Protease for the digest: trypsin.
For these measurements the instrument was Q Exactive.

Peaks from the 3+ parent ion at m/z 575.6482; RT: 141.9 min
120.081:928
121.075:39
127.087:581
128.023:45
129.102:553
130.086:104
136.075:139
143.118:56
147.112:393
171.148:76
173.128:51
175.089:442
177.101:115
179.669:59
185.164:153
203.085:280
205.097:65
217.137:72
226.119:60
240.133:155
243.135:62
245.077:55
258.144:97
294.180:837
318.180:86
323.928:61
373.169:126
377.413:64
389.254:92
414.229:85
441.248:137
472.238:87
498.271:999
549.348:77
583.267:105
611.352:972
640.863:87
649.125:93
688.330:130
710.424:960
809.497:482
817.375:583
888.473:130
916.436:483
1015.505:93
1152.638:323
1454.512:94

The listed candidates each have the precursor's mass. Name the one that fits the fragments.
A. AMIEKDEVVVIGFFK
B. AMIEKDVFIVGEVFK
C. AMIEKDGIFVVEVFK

Option A. Ion matches (b and y): 14 for A, 6 for B and 6 for C.

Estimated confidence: confident, 99%
Ion assignments:
120.081 → imm(F)
129.102 → y1-18
130.086 → y1-17
147.112 → y1
175.089 → a2
177.101 → internal GF-28
203.085 → b2
205.097 → internal GF
240.133 → internal EK-18
243.135 → internal IE
245.077 → internal DE
258.144 → internal EK
294.180 → y2
318.180 → internal IGF
373.169 → internal EKD
441.248 → y3
472.238 → internal KDEV
498.271 → y4
611.352 → y5
640.863 → y11^2
688.330 → b6
710.424 → y6
809.497 → y7
817.375 → b7
916.436 → b8
1015.505 → b9
1152.638 → y10